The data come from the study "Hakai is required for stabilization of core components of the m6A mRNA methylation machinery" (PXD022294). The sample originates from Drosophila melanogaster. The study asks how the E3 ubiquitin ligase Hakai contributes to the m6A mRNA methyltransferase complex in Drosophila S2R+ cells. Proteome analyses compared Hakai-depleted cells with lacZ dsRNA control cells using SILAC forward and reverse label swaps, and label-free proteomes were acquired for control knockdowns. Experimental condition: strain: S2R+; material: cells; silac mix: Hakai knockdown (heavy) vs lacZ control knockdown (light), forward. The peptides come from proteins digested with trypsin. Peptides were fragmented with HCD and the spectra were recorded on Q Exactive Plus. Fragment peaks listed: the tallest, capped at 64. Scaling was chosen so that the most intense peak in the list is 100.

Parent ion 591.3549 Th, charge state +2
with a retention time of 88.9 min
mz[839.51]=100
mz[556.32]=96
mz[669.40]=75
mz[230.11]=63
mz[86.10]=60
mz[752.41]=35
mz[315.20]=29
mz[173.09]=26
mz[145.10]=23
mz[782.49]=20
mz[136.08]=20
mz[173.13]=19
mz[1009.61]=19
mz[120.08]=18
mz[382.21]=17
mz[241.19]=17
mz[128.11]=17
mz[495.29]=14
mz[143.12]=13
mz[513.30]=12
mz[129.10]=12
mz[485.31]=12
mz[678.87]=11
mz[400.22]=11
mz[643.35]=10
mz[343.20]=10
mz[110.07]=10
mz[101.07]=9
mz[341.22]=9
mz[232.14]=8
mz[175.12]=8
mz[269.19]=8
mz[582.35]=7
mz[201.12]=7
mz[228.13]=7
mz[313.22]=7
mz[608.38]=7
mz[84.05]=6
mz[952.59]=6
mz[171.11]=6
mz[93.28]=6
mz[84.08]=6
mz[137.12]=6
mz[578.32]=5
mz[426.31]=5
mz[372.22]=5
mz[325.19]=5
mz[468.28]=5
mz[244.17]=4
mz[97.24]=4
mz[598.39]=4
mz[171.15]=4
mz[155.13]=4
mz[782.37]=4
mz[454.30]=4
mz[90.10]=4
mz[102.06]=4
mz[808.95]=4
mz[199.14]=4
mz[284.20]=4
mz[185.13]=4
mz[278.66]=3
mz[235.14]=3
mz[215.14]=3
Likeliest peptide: TAGLGILPAGGVR 99%
Monoisotopic mass: 1180.6928 Da; Mass error: +2.1 ppm; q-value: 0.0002; Neutral mass: 1180.695 Da; Residues whose order the peaks leave open: T1-A2, P8-V12
Peak assignments: [(175.12, "y1 +R"), (556.32, "y6"), (278.66, "y6²⁺"), (669.40, "y7 +L"), (782.49, "y8 +I"), (839.51, "y9 +G"), (952.59, "y10 +L"), (1009.61, "y11 +G"), (173.09, "b2 +TA"), (230.11, "b3 +G"), (343.20, "b4 +L"), (400.22, "b5 +G"), (513.30, "b6 +I"), (325.19, "b4-H2O"), (382.21, "b5-H2O"), (495.29, "b6-H2O"), (608.38, "b7-H2O"), (145.10, "a2"), (315.20, "a4"), (372.22, "a5"), (485.31, "a6"), (582.35, "precursor-H2O²⁺"), (143.12, "int(GL-CO)"), (171.11, "int(GL)"), (228.13, "int(GLG)"), (284.20, "int(LGI)"), (341.22, "int(GLGI)"), (86.10, "imm(L/I)")]